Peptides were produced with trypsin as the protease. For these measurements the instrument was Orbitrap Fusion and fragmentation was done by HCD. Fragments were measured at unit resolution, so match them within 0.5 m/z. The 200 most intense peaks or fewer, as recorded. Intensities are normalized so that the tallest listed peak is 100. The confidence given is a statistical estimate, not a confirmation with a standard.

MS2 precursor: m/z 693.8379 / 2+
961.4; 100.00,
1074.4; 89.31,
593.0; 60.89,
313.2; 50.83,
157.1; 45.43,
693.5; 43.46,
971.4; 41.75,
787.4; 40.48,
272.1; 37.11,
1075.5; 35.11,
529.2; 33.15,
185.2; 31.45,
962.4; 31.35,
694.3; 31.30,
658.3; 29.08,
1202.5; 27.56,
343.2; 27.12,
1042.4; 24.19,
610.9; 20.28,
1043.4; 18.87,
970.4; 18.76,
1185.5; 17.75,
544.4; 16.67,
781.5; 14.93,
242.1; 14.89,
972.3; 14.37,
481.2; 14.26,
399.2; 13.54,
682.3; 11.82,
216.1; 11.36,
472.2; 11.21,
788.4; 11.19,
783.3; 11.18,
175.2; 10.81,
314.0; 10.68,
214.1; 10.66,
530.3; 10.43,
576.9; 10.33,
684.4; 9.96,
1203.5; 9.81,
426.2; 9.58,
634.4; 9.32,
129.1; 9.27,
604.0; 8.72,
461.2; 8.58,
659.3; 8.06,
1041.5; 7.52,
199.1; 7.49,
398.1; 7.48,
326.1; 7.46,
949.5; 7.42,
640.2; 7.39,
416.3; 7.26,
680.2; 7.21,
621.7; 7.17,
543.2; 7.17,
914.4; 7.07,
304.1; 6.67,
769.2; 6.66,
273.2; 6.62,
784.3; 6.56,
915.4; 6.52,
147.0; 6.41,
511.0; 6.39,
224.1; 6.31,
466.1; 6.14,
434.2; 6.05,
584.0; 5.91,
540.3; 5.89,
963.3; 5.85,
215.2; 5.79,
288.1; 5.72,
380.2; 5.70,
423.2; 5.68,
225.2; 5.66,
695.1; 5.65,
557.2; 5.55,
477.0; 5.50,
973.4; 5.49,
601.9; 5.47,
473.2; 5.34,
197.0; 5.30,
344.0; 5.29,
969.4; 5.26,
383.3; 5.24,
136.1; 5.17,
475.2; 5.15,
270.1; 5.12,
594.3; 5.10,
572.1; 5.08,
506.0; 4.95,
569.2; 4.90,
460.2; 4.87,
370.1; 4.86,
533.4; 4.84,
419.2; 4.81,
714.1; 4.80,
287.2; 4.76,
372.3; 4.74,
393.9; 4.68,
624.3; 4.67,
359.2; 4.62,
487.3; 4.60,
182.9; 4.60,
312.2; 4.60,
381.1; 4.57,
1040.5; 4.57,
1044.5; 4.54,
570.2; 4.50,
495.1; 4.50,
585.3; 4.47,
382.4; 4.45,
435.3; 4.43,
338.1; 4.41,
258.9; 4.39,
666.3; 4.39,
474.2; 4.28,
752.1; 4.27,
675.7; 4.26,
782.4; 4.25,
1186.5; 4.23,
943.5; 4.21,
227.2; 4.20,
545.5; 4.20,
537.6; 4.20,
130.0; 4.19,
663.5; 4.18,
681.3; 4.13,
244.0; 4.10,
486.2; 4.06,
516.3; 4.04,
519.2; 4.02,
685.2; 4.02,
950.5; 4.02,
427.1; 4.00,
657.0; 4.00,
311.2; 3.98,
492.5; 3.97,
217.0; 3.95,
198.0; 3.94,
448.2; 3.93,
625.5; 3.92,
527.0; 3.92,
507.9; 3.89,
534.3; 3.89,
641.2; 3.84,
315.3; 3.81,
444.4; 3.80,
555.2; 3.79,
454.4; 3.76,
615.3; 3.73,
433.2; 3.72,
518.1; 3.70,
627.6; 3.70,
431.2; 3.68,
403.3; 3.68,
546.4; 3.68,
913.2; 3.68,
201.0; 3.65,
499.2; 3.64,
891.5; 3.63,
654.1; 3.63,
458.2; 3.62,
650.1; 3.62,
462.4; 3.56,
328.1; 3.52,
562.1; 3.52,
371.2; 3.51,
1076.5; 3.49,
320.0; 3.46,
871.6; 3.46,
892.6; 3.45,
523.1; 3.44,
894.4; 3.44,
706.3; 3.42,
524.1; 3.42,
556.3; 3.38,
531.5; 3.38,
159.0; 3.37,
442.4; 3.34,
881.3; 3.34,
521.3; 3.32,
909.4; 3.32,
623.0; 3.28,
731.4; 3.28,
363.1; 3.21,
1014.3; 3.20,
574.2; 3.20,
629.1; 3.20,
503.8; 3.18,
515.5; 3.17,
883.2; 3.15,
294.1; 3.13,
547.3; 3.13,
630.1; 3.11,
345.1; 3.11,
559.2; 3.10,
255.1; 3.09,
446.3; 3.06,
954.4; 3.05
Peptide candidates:
1. AIQLC(pam)EEGEAPR (confidence 0.90)
PTMs: propionamide on C5
Molecular formula: C57H95N17O21S
Error: +0.2 ppm
Matched intensity: 38%
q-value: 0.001
Fragment matches:
y8: 961.4
y9: 1074.4
b3: 313.2
a2 or y1-H2O: 157.1
y7: 787.4
y2: 272.1
y9 iso1: 1075.5
y5: 529.2
b2: 185.2
y8 iso1: 962.4
y6: 658.3
y10: 1202.5
y3: 343.2
y10-NH3: 1185.5
y8++: 481.2
y4: 472.2
y7 iso1: 788.4
y1: 175.2
y5 iso1: 530.3
y10 iso1: 1203.5
b4: 426.2
y6 iso1: 659.3
y10-NH3 iso1: 1186.5